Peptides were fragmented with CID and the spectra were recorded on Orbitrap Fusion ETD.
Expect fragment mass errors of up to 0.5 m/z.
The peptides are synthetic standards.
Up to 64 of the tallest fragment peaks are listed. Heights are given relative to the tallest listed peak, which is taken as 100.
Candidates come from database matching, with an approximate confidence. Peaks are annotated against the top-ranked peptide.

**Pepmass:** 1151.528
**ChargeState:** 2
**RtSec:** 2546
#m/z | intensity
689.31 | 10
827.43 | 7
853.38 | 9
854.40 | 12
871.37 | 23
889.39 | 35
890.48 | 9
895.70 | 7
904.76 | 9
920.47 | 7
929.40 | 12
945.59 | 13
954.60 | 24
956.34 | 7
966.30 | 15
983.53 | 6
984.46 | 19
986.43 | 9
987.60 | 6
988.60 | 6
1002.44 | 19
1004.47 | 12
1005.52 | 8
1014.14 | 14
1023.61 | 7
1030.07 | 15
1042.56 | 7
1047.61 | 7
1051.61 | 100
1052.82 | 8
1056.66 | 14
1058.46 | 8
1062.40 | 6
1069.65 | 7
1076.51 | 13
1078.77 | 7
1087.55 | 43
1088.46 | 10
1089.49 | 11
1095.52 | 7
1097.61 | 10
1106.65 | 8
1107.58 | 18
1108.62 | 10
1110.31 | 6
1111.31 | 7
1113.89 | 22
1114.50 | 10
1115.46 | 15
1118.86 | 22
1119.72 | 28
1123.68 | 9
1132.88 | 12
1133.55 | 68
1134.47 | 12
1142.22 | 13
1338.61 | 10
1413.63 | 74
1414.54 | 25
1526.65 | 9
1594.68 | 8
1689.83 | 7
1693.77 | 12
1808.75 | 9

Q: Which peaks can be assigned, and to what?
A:
| m/z | ion |
|---|---|
| 1051.61 | y19^2 |
| 1413.63 | y13 |
| 889.39 | b8 |
| 1414.54 | y13+i |
| 954.60 | b17^2 |
| 871.37 | b8-18 |
| 1056.66 | b19^2 |
| 1693.77 | b15 |
| 1526.65 | y14 |
| 1808.75 | b16 |
| 986.43 | b9 |
| 890.48 | b8+i |
| 1594.68 | b14 |
| 1689.83 | y15 |
| 1042.56 | y19-18^2 |
| 987.60 | b9+i |

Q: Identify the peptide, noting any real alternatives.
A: VTPEGEYIPLDHQDVDVGFDG
Confidence: almost certain

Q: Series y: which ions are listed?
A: y13, y14, y15 and y19.

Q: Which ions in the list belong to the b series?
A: b8, b9, b14, b15, b16, b17 and b19.

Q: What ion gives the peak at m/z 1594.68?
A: What appears at m/z 1594.68 is b14, namely the first 14 residues (VTPEGEYIPLDHQD), charge 1+.